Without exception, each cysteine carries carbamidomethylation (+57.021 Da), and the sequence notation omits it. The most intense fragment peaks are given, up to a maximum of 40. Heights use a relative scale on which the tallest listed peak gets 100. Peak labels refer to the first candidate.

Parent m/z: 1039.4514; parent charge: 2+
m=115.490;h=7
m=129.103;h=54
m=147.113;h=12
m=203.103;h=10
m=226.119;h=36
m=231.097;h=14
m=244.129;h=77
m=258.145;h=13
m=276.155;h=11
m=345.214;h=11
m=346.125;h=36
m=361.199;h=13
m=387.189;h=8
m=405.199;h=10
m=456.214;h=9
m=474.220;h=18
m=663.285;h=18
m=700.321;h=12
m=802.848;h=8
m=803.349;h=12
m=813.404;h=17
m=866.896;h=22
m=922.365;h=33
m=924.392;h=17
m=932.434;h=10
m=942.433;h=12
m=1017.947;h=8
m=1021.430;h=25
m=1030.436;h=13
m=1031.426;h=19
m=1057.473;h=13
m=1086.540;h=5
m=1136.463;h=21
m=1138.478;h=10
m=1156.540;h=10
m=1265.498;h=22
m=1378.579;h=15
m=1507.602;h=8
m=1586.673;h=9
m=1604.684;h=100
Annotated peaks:
147.113	y1 +K
276.155	y2 +E
405.199	y3 +E
663.285	y5 +EE
922.365	y8 +GSD
1021.430	y9 +V
1136.463	y10 +D
1265.498	y11 +E
1378.579	y12 +I
1604.684	y14 +PE
802.848	y14^2
866.896	y15^2 +K
231.097	b2 +TE
346.125	b3 +D
474.220	b4 +K
700.321	b6 +PE
813.404	b7 +I
942.433	b8 +E
1057.473	b9 +D
1156.540	b10 +V
129.103	y1-H2O
258.145	y2-H2O
387.189	y3-H2O
1586.673	y14-H2O
456.214	b4-H2O
203.103	a2
1030.436	precursor-H2O^2
244.129	internal DK
803.349	y14^2 iso1
Top candidate: TEDKPEIEDVGSDEEEEK (0.99)
Mods: none
Monoisotopic mass: 2076.8859 Da
Precursor mass error: +1.1 ppm
Explained intensity: 81%
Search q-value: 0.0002
Species: Gallus gallus
Observed mass: 2076.888 Da

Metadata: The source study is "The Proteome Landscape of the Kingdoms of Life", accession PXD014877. The enzyme used for digestion was trypsin. Peptides were fragmented with HCD and the spectra were recorded on Q Exactive.